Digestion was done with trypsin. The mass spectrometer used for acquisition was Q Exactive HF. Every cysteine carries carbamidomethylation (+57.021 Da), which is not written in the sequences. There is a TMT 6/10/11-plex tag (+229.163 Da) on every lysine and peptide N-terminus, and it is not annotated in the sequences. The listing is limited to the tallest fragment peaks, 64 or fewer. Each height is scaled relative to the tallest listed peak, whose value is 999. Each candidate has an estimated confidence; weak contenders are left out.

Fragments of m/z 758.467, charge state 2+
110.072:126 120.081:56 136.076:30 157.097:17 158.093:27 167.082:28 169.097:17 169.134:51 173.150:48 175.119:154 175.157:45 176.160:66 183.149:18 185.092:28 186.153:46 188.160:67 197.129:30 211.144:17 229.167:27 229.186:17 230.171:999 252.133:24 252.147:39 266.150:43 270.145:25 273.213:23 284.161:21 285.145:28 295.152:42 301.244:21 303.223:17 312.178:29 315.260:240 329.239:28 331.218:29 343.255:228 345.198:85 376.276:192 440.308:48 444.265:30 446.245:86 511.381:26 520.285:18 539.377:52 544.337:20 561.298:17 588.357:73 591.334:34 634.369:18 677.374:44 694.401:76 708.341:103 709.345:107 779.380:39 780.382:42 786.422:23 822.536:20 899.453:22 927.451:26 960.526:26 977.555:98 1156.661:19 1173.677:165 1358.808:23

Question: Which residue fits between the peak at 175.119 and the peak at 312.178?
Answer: Observed difference: 137.059. Matching residue: histidine (H). Residue mass: 137.059.

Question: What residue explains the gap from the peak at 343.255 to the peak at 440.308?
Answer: The gap equals 97.053 and corresponds to proline (P), which has a residue mass of 97.053.

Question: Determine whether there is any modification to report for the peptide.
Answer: No modification to report.

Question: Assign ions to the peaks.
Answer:
Imm-H 110.072
y1-NH3 158.093
y1 175.119
intact tag 230.171
internal PAT-H2O 252.133
internal VPS-H2O 266.150
internal PAT 270.145
internal VPS 284.161
y2-NH3 295.152
y2 312.178
a1 315.260
b1 343.255
b2 440.308
a3 511.381
internal PATIH 520.285
b3 539.377
y6-NH3 677.374
y6 694.401
b6 822.536
y9-NH3 960.526
y9 977.555
y11 1173.677

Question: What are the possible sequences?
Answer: LPVPSVPATIHR, near certain

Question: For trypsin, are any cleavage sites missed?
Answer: No missed cleavages.